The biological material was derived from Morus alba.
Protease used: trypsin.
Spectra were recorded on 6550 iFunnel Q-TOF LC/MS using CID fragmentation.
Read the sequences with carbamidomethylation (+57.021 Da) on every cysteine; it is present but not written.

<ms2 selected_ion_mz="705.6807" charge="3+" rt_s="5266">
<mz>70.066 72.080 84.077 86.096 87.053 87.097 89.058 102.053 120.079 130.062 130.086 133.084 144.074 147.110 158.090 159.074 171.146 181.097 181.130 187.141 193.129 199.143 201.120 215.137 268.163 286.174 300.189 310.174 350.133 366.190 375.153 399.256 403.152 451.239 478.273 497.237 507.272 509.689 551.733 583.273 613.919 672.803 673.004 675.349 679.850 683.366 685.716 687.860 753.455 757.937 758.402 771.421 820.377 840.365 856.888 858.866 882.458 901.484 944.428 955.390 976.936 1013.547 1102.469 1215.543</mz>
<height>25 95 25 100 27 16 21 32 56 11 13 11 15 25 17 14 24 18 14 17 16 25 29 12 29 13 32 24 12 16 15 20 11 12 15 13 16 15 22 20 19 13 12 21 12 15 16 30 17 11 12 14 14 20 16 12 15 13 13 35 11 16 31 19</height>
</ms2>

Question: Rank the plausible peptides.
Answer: VVSLVSWELFDEQSDAYK
ID confidence: firm

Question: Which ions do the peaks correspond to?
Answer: 72.080 = immonium V; 86.096 = immonium L/I; 102.053 = immonium E; 120.079 = immonium F; 130.086 = y1-NH3; 147.110 = y1; 171.146 = a2; 181.130 = b2-H2O; 199.143 = b2; 201.120 = SL internal; 268.163 = b3-H2O; 286.174 = b3; 300.189 = VSL internal; 310.174 = y2; 350.133 = DAY internal; 399.256 = b4; 551.733 = y9 2+; 583.273 = y5; 672.803 = y11 2+; 840.365 = y7; 882.458 = b8-H2O; 955.390 = y8; 1013.547 = b9; 1102.469 = y9; 1215.543 = y10

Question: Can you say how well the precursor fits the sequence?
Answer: Taking 705.6809 as the calculated m/z, the error equals -0.3 ppm.

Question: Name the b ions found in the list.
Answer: b2, b3, b4 and b9.